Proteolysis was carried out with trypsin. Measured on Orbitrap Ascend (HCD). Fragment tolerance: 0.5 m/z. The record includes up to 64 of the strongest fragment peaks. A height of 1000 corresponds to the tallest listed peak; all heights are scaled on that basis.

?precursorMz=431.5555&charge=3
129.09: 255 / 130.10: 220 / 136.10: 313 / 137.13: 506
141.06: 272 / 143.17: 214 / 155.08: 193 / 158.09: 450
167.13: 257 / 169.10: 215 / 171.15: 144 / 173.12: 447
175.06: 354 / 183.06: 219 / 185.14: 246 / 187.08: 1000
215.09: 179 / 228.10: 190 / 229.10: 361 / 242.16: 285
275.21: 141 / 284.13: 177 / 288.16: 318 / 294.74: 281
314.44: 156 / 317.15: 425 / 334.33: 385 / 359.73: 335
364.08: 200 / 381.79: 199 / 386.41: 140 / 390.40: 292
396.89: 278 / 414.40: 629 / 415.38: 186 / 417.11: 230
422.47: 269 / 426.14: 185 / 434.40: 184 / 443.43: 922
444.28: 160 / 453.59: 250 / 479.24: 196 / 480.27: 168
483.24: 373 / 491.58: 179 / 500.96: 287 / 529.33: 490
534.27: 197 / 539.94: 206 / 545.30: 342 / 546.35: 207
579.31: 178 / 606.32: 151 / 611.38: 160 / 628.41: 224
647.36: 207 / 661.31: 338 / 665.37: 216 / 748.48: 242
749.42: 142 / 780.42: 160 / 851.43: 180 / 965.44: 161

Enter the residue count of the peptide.
A total of 12 residues.

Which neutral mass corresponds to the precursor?
1291.645 Da [(m/z − 1.00728) × 3].

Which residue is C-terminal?
Arginine, symbol R.

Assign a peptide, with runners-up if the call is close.
TIINADK[Label:13C(6)15N(2)]DGDGR[Label:13C(6)15N(4)]
Match probability: 99%

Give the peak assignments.
a_2 at 187.08, y_4 at 414.40, y_5 at 529.33, y_9++ at 483.24, y_2 at 242.16, y_1-H2O at 167.13, y_1 at 185.14, b_6 at 628.41, y_6 at 665.37, y_10++ at 539.94, y_4 13C at 415.38, y_8 at 851.43, b_2 at 215.09, y_9 at 965.44, y_7 at 780.42

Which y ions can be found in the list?
y1, y2, y4, y5, y6, y7, y8, y9 and y10.